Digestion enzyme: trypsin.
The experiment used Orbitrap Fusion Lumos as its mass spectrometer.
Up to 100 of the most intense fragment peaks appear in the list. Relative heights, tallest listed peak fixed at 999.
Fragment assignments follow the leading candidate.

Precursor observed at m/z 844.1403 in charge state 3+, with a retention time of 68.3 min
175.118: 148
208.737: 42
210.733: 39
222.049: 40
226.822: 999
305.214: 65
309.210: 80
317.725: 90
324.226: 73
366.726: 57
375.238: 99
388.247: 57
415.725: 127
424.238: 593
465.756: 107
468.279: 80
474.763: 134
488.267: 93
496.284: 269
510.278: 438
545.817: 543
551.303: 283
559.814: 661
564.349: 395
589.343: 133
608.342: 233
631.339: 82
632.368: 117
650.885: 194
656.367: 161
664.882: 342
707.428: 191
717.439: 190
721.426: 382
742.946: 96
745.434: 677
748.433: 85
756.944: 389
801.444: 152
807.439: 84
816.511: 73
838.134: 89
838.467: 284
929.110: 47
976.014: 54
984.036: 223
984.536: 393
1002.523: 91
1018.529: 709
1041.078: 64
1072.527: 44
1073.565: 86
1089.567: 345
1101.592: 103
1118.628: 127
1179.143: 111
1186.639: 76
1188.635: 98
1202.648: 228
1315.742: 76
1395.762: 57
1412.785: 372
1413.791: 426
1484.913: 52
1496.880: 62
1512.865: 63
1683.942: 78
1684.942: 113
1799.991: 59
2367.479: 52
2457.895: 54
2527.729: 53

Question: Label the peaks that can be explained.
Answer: 175.118 (y1), 305.214 (cleaved tag), 309.210 (b2^2+), 324.226 (internal PLL), 366.726 (b3^2+), 415.725 (b4-17^2+), 424.238 (b4^2+), 465.756 (b5-18^2+), 474.763 (b5^2+), 510.278 (b6^2+), 551.303 (b7-17^2+), 559.814 (b7^2+), 564.349 (y4), 608.342 (b8^2+), 656.367 (b9-17^2+), 664.882 (b9^2+), 721.426 (b10^2+), 748.433 (b11-17^2+), 756.944 (b11^2+), 807.439 (y6), 838.134 (precursor-18^3+), 838.467 (precursor-17^3+), 984.036 (b15^2+), 984.536 (b15^2+ isotope), 1002.523 (b6-17), 1018.529 (y8), 1072.527 (y9-17), 1089.567 (y9), 1101.592 (b7-17), 1118.628 (b7), 1202.648 (y10), 1315.742 (y11), 1395.762 (y12-17), 1412.785 (y12), 1413.791 (y12 isotope), 1512.865 (b11), 1683.942 (y15), 1684.942 (y15 isotope)

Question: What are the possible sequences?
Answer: (tmtpro)-RRDDTAVPLLAPNQDIYLR 0.99

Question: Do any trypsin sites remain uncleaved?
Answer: The enzyme failed to cut after R1 and R2, giving a count of 2.

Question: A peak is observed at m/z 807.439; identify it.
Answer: m/z 807.439 is assigned as y6, that is, the last 6 residues (QDIYLR), charge 1+.

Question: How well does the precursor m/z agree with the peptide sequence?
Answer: The mass error is +0.1 ppm, as the calculated m/z is 844.1402.

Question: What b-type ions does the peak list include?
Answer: b2, b3, b4, b5, b6, b7, b8, b9, b10, b11 and b15.